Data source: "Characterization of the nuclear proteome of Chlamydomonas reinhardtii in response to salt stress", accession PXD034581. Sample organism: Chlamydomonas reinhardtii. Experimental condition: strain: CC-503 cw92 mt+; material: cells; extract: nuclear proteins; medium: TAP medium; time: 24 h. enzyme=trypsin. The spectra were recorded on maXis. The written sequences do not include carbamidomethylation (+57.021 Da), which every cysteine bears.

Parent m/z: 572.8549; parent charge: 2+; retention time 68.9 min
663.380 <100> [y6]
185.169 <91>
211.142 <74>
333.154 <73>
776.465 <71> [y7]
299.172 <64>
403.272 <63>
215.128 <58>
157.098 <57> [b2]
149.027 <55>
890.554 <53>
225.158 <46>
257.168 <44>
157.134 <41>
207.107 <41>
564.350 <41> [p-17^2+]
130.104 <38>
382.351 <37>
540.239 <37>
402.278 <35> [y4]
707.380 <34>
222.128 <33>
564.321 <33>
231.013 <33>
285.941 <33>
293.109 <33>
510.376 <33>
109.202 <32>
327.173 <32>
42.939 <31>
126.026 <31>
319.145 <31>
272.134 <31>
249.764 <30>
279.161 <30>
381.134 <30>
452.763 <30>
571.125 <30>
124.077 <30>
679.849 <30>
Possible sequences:
#1 GVVLLFNAIAK, 90%
Modified residues: none; Monoisotopic mass: 1143.7016 Da; Precursor mass error: -5.5 ppm; Explained intensity: 17%; Cleavages seen: 4 of 10; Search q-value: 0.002; Protein match: RRP15-like protein (CHLRE_02g095850v5, A0A2K3E1Z6); Measured neutral mass: 1143.695 Da; Order not fixed by the main ion series: G1-V2, V3-L4, F6-N7, A8-K11